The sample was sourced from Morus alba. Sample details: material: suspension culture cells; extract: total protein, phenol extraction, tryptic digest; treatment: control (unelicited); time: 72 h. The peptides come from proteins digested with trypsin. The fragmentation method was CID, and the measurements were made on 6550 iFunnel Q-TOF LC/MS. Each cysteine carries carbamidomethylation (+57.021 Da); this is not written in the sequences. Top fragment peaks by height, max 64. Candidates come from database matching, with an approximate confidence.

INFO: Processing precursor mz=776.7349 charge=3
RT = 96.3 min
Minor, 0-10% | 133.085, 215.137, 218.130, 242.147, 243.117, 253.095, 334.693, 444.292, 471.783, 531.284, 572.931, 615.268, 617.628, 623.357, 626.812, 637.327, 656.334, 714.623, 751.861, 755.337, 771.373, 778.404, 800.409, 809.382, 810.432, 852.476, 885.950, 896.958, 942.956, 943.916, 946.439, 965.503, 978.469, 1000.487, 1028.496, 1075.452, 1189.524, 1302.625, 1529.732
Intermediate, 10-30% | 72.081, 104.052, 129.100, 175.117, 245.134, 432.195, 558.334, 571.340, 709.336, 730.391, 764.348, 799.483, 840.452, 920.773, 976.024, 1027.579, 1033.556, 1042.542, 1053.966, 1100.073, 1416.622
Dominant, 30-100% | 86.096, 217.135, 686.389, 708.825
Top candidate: MIESFSHDQLLDILQNAVVR
P(correct): 90%
Explained intensity: 53% | Cleavages seen: 10 of 19 | Protein match: Uncharacterized RNA-binding protein (L484_018683, W9S9W6) | Protein positions: 35-54 | Observed mass: 2327.183 Da
Peaks accounted for: 175.117 is y1 +R; 444.292 is y4 +AVV; 558.334 is y5 +N; 686.389 is y6 +Q; 799.483 is y7 +L; 1027.579 is y9 +DI; 1042.542 is y18(2+); 245.134 is b2 +MI; 1075.452 is b9; 1416.622 is b12 +LLD; 708.825 is b12(2+); 1529.732 is b13 +I; 885.950 is b15(2+) +LQ; 942.956 is b16(2+) +N; 978.469 is b17(2+) +A; 1033.556 is y18-H2O(2+); 217.135 is a2; 253.095 is int. HD; 72.081 is imm. V; 86.096 is imm. L/I; 104.052 is imm. M